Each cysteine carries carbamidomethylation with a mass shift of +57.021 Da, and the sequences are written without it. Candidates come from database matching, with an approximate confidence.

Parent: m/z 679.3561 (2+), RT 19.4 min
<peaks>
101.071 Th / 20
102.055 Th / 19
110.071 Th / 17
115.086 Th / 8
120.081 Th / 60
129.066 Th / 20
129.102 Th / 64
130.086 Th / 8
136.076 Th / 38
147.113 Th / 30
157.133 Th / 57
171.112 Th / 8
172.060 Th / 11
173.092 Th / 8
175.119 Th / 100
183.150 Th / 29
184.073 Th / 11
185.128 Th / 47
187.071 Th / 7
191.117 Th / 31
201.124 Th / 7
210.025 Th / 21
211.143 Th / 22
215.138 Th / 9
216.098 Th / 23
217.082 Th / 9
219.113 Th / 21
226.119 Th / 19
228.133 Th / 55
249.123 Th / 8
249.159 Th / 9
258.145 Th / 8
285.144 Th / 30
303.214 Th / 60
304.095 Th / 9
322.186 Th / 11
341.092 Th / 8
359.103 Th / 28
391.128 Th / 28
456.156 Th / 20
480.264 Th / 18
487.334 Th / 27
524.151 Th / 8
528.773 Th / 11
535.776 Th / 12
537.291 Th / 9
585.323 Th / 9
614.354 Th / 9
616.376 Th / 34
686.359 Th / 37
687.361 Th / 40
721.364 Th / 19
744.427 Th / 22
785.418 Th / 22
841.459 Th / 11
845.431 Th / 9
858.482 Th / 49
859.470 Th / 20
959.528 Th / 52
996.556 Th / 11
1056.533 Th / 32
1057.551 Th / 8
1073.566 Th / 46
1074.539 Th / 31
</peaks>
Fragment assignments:
175.12,y1 +R
303.21,y2 +K
487.33,y4 +AL
616.38,y5 +E
744.43,y6 +Q
858.48,y7 +N
959.53,y8 +T
480.26,y8++
1073.57,y9 +N
537.29,y9++
172.06,b1 +[Acetyl]-E
285.14,b2 +I
841.46,y7-NH3
1056.53,y9-NH3
528.77,y9-NH3++
585.32,y10-NH3++
101.07,immonium Q
102.06,immonium E
Peptide matches:
#1 [Acetyl]-EINTNQEALKR [almost certain, 99%]
Molecular formula: C56H96N18O21
Monoisotopic mass: 1356.6997 Da
Mass error: -1.5 ppm
Share of listed intensity explained: 36%
Backbone bonds with an ion: 9 of 10
Neutral mass: 1356.698 Da
Stretches of unproven order: A8-L9

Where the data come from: The sample was prepared from Homo sapiens. Recorded for this sample: run type: fraction series; material: post-mortem brain tissue; clinical group: dementia; fraction: ERLIC fraction 07. Proteolysis: trypsin. Fragmentation method: HCD.